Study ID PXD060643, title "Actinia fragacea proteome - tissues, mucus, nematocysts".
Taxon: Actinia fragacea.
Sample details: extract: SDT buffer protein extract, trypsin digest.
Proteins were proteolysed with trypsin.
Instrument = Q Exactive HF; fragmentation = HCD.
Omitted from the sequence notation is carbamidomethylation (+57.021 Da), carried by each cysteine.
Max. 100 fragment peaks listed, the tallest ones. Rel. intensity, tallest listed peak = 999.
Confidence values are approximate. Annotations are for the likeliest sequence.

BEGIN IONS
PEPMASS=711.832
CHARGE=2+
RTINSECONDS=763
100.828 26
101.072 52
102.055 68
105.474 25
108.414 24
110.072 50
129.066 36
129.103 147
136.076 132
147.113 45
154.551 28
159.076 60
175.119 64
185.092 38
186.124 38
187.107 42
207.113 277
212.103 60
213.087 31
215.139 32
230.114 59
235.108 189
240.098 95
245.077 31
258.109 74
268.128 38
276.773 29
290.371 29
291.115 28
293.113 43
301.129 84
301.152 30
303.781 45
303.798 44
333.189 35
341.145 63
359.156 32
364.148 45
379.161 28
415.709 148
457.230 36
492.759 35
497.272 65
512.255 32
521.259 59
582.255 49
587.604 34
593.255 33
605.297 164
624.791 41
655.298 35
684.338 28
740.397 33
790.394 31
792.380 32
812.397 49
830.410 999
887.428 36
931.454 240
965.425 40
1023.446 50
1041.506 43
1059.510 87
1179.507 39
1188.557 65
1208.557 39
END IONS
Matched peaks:
  101.072 Imm-Q
  102.055 Imm-E
  136.076 Imm-Y
  159.076 int TG
  175.119 y1
  207.113 a2
  212.103 int QT-H2O
  230.114 int QT
  235.108 b2
  240.098 int EQ-H2O
  258.109 int EQ
  293.113 int YE
  333.189 y3
  341.145 int EQT-H2O
  359.156 int EQT
  364.148 b3
  415.709 y8^2
  457.230 y9-H2O^2
  521.259 y10-H2O^2
  593.255 b5
  605.297 y6
  812.397 y8-H2O
  830.410 y8
  931.454 y9
  1041.506 y10-H2O
  1059.510 y10
  1188.557 y11
Best candidate: AYEQTPQGSQTGR
Posterior probability: 99%
Close rivals: none
Mods: none; Theoretical neutral mass: 1421.6535 Da; Bond coverage: 7 of 12; Protein match: Uncharacterized protein LOC116295095 (LOC116295095, A0A6P8I1A2); Peptide ends: one end was not made by the enzyme